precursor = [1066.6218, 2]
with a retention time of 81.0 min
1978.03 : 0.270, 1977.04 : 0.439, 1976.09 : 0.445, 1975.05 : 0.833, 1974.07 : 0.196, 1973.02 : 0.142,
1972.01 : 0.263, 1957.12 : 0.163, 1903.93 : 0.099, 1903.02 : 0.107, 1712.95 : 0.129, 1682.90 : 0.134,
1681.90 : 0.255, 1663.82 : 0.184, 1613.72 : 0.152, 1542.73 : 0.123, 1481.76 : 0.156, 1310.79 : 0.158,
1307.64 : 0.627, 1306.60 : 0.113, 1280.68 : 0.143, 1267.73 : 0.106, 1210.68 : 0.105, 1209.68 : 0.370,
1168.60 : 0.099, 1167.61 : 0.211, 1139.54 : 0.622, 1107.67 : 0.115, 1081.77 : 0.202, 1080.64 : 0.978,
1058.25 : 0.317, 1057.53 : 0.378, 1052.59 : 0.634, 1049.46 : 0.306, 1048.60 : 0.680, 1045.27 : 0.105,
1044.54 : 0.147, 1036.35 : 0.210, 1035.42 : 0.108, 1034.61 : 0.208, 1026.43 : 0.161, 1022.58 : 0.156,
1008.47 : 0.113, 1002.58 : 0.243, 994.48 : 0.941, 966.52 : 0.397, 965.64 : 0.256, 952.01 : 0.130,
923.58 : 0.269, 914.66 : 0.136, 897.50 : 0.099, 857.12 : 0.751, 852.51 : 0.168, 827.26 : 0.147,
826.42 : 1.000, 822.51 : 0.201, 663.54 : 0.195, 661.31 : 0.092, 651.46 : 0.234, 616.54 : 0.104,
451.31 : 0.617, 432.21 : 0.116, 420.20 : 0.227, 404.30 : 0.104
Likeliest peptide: (tmtpro)-DK(tmtpro)LDETGNSLK(tmtpro)
Probability correct: 99%
PTMs: a TMTpro tag on the N-terminus, a TMTpro tag on K2 and a TMTpro tag on K11
Formula: C74[13C]21H161N17[15N]6O30
Theoretical neutral mass: 2131.2306 Da
Mass error: -0.7 ppm
Explained intensity: 40%
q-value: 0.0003
Taxon: Homo sapiens
Precursor neutral mass: 2131.229 Da
Annotation:
  420.20 b1
  451.31 y1
  651.46 y3
  822.51 y5
  852.51 b2
  857.12 y10(2+)
  923.58 y6
  965.64 b3
  1034.61 y7-H2O
  1035.42 y7-H2O+i
  1052.59 y7
  1057.53 p-H2O(2+)
  1080.64 b4
  1081.77 b4+i
  1167.61 y8
  1168.60 y8+i
  1209.68 b5
  1210.68 b5+i
  1280.68 y9
  1310.79 b6
  1481.76 b8
  1663.82 b10-H2O
  1681.90 b10
  1682.90 b10+i
  1712.95 y10

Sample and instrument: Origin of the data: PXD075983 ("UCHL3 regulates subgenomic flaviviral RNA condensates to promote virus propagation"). The biological material was derived from Homo sapiens. Sample conditions: strain: HEK293; material: streptavidin pulldown of cell lysate; extract: biotinylated proteins (BASU proximity labelling, streptavidin enrichment); mixed conditions: ZIKV sfRNA-BoxB or control RNA motif, Zika virus or mock infection. Enzymatic digestion was performed using trypsin. For these measurements the instrument was Q Exactive HF and fragmentation was done by CID. Expect fragment mass errors of up to 0.5 m/z.